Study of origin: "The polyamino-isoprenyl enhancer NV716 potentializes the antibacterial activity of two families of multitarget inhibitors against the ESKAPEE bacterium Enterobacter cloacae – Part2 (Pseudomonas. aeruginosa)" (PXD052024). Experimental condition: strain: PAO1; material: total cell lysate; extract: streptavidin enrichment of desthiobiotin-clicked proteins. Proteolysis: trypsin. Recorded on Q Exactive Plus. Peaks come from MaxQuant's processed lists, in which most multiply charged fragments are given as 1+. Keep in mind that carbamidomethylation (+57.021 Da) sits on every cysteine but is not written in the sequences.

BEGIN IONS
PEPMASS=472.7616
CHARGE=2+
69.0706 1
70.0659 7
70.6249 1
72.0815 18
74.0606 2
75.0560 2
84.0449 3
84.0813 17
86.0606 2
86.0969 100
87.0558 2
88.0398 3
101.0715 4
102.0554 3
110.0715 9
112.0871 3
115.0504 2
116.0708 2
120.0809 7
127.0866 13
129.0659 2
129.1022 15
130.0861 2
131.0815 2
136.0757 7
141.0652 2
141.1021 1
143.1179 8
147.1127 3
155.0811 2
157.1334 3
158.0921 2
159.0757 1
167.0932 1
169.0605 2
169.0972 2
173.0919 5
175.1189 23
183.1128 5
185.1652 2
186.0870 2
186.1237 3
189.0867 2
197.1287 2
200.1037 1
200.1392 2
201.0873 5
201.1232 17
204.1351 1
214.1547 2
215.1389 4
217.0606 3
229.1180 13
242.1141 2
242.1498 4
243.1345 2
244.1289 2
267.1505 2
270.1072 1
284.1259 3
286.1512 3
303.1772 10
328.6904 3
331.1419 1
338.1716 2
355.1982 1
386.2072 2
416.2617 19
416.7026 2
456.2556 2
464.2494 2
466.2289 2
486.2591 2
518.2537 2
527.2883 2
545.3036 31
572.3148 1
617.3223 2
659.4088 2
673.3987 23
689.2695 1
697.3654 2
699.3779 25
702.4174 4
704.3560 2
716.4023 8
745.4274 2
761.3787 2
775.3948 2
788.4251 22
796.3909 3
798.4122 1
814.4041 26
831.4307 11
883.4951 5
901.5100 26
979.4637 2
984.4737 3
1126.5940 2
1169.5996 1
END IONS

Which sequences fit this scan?
LDK[Carbamyl]EIQR
ID confidence: 90%
Runners-up: nothing close

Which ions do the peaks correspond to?
84.04 immonium E-H2O
86.10 immonium L/I
88.04 immonium D
101.07 immonium Q
102.06 immonium E
112.09 immonium R-NH3
158.09 y1-NH3
175.12 y1
201.12 a2
214.15 internal IQ-CO
215.14 internal EI-CO
229.12 b2
242.15 internal IQ
243.13 internal EI
286.15 y2-NH3
303.18 y2
416.26 y3
464.25 parent-NH3^2
527.29 y4-H2O
545.30 y4
699.38 y5-NH3
716.40 y5
814.40 y6-NH3
831.43 y6